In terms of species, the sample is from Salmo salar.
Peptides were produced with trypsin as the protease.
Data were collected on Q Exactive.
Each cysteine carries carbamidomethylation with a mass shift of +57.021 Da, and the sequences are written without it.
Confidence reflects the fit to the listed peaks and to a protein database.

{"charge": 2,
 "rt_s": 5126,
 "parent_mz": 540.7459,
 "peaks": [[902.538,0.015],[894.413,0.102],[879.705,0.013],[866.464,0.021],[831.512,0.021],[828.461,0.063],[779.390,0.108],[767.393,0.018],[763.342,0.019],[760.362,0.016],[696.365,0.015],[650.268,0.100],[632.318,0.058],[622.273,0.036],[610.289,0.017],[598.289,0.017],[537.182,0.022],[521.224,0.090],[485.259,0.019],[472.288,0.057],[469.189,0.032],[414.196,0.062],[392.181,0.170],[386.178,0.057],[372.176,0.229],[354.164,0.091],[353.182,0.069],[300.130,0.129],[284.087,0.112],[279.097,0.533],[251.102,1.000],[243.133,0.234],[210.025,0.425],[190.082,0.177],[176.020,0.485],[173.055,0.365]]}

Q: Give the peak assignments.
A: 190.082: y(2) +GN, 279.097: b(2) +DY, 392.181: b(3) +I, 521.224: b(4) +E, 650.268: b(5) +E, 173.055: y(2)-NH3, 300.130: y(3)-H2O, 414.196: y(4)-NH3, 251.102: a(2), 622.273: a(5), 243.133: internal-IE, 354.164: internal-IEE-H2O, 372.176: internal-IEE, 485.259: internal-IEEL

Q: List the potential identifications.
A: DYIEELQGN - 0.99

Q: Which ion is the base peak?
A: Identity of m/z 251.102: a(2) - the first 2 residues (DY), charge 1+, minus CO.

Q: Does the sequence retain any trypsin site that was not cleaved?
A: No missed sites.